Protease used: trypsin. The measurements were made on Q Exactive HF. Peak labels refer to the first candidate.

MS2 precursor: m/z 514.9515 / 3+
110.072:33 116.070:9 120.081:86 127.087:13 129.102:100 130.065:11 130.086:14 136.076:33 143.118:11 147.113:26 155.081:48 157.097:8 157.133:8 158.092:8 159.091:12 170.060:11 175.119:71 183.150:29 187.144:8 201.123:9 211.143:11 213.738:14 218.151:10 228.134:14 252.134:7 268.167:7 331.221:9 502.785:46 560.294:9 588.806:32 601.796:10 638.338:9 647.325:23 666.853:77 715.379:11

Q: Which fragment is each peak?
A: 120.081 is F immonium | 127.087 is int. PG-CO | 129.102 is int. GV-CO | 155.081 is int. PG | 157.097 is int. GV | 158.092 is y1-NH3+ | 175.119 is y1+ | 183.150 is a2+ | 211.143 is b2+ | 228.134 is int. VQ | 268.167 is b3+ | 331.221 is y2+ | 502.785 is y8++ | 560.294 is y9++ | 588.806 is y10++ | 638.338 is y11++ | 647.325 is y5-NH3+ | 666.853 is y12++ | 715.379 is y13++

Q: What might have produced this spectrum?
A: LPGVGDVQIFGERR
Reliability: almost certain

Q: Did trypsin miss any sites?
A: 1, after R13.